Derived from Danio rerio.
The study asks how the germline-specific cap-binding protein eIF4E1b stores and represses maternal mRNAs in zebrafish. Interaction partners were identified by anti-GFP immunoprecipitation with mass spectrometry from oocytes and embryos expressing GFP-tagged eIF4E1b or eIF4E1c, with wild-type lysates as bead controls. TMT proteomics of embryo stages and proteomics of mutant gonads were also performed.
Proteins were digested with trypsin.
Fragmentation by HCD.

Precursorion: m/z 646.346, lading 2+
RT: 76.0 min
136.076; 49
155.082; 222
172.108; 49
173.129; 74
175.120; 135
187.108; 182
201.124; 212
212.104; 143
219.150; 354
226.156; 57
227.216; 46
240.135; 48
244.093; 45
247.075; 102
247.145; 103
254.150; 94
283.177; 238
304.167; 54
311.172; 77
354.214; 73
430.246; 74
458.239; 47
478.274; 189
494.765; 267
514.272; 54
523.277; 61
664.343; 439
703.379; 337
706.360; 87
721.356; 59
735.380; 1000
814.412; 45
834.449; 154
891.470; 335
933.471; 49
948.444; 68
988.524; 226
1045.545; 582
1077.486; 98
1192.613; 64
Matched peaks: 155.08 [internal-GP], 175.12 [y1], 212.10 [internal-GPG], 219.15 [a2], 244.09 [internal-GEG], 247.15 [b2], 254.15 [internal-PGV], 304.17 [b3], 311.17 [internal-GPGV], 430.25 [a5], 458.24 [b5], 478.27 [y4], 494.77 [y10^2], 514.27 [y11-H2O^2], 523.28 [y11^2], 664.34 [y6], 735.38 [y7], 814.41 [b9], 834.45 [y8], 891.47 [y9], 988.52 [y10], 1045.55 [y11], 1192.61 [y12]
Candidates, best first:
#1 VFGPGVAGEGVFR (confidence 0.99)
Molecular formula: C60H90N16O16 | Cleavages seen: 9 of 12 | Source protein: Filamin-B isoform X1 (flnba, A0AC58GU10) | Residues: 1231-1243 | Species: Danio rerio | Observed mass: 1290.677 Da | Order taken from the database: G8-E9, G10-F12